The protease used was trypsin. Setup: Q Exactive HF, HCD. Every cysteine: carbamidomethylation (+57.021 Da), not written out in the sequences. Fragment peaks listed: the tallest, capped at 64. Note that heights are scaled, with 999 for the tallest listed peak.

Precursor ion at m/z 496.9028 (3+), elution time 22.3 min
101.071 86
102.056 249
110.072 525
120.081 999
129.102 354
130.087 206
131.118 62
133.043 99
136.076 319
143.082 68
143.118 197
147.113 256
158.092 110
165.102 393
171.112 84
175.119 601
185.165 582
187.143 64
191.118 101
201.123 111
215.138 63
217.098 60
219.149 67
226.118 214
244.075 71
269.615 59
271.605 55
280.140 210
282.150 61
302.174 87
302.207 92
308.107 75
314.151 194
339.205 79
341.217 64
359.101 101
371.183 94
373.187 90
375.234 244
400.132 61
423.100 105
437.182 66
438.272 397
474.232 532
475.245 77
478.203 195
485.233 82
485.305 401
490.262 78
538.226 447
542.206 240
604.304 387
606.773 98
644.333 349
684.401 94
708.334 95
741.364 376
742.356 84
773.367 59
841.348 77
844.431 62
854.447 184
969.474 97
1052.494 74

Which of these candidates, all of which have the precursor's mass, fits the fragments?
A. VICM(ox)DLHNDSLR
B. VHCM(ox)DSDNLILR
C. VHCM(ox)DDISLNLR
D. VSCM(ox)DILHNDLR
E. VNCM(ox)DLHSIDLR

Choice A, VICM(ox)DLHNDSLR. Matched b and y ions: 9 for A, 1 for B, 1 for C, 1 for D and 2 for E.

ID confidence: very strong
What each peak is:
  110.07 imm(H)
  133.04 imm(C(cam))
  158.09 y1-NH3
  175.12 y1
  185.17 a2
  371.18 y6(2+)
  373.19 b3
  375.23 y3
  423.10 int. CM(ox)D
  490.26 y4
  604.30 y5
  741.36 y6
  854.45 y7
  969.47 y8